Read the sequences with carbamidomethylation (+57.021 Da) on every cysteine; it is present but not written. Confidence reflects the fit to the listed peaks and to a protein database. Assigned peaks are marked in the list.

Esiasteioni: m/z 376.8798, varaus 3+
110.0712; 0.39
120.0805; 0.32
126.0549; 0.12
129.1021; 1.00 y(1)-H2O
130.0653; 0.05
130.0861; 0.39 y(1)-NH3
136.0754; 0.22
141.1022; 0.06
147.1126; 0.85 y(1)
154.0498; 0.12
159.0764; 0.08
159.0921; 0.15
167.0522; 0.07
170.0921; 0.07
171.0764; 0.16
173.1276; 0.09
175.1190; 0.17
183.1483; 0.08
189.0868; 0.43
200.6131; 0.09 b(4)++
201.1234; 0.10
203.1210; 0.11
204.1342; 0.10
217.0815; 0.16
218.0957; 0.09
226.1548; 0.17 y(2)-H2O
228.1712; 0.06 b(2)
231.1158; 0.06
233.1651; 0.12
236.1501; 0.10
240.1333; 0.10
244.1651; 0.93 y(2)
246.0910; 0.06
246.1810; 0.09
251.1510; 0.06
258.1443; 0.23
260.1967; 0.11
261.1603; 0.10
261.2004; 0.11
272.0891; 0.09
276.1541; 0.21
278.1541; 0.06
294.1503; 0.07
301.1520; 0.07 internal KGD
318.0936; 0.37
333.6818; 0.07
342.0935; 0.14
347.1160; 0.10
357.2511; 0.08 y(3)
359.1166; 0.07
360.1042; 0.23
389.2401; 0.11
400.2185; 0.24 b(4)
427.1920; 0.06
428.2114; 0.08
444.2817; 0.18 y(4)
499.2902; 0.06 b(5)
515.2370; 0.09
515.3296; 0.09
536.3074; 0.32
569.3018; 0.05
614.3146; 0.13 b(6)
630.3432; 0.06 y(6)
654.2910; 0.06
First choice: VKGDVDASLPK (prob. 99%)
Molecular formula: C49H85N13O17 | Calculated mass: 1127.6186 Da | Precursor error: -0.9 ppm | Intensity explained: 40% | Backbone bonds with an ion: 8 of 10 | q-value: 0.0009 | Precursor neutral mass: 1127.618 Da

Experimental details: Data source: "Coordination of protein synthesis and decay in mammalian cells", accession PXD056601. Sample: Mus musculus. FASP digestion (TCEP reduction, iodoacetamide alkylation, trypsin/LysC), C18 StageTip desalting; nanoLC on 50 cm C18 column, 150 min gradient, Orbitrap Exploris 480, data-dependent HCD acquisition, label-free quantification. The proteins had been digested by trypsin. Acquired on Orbitrap Exploris 480 with HCD.